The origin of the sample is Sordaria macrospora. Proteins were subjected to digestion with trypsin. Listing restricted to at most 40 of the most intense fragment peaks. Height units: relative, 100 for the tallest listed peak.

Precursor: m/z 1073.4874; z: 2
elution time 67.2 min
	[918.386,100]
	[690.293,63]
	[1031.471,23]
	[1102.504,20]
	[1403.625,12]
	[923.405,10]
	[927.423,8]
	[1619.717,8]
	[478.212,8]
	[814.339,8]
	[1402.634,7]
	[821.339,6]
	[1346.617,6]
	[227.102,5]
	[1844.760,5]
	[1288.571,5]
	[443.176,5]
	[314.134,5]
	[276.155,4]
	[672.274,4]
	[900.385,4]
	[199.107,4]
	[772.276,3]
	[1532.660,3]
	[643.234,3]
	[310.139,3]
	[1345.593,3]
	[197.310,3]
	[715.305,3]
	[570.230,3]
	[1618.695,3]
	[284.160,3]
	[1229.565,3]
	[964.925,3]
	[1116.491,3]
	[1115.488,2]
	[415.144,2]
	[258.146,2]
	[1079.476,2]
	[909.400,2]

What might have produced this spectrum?
1) LSTPESEGGWALPMPDSDEK: very high

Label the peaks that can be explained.
| m/z | ion |
|---|---|
| 199.107 | internal-TP |
| 227.102 | internal-PE |
| 258.146 | y_2-H2O |
| 276.155 | y_2 |
| 284.160 | b_3-H2O |
| 314.134 | internal-PES |
| 415.144 | internal-PDSD |
| 443.176 | internal-PESE |
| 478.212 | y_4 |
| 643.234 | internal-PMPDSD |
| 672.274 | y_6-H2O |
| 690.293 | y_6 |
| 821.339 | y_7 |
| 900.385 | y_8-H2O |
| 918.386 | y_8 |
| 964.925 | y_18-NH3²⁺ |
| 1031.471 | y_9 |
| 1102.504 | y_10 |
| 1115.488 | b_11 |
| 1116.491 | b_11 M+1 |
| 1288.571 | y_11 |
| 1345.593 | y_12 |
| 1402.634 | y_13 |
| 1618.695 | y_15 |

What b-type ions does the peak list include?
b11.